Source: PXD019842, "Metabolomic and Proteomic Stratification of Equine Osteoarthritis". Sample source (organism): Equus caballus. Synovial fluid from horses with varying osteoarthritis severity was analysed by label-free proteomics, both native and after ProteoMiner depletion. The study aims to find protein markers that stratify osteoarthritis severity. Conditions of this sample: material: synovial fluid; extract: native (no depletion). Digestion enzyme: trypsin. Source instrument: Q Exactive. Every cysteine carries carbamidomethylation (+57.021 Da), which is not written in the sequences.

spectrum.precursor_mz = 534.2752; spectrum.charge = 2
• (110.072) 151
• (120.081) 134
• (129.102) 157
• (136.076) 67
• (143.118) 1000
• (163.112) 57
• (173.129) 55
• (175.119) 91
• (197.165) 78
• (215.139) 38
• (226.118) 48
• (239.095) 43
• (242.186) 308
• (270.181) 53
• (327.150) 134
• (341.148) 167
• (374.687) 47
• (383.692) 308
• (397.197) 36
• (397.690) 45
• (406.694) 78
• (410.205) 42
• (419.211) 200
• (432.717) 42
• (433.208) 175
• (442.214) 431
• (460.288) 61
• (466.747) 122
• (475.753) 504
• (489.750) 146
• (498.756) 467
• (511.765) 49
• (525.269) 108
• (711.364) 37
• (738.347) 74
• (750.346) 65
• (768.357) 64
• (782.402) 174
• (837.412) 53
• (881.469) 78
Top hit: not identified
Observed mass: 1066.536 Da